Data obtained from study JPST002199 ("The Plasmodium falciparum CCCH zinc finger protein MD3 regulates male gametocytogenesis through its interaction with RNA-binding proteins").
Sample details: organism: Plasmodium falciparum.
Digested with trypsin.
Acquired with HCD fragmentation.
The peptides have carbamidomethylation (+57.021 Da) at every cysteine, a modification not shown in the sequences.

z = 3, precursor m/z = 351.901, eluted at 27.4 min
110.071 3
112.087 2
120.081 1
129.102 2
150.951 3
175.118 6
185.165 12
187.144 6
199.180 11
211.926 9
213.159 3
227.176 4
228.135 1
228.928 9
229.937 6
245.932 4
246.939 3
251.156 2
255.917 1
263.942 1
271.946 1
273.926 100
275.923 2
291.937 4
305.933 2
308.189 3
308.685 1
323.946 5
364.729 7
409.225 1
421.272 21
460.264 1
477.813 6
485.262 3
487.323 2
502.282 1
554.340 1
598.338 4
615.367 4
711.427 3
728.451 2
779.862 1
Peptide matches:
* VIIILNGRR (confident)
Chemical formula: C47H88N16O11; Monoisotopic mass: 1052.6818 Da; Explained intensity: 29%; Bond coverage: 6 of 8; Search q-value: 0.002; Neutral mass: 1052.681 Da; Residues whose order the peaks leave open: N6-R8
Annotation: imm. R-NH3 (112.087); y1 (175.118); a2 (185.165); b2 (213.159); y5++ (308.189); y6++ (364.729); y7++ (421.272); y8++ (477.813); y4-NH3 (485.262); y4 (502.282); y5-NH3 (598.338); y5 (615.367); y6-NH3 (711.427); y6 (728.451)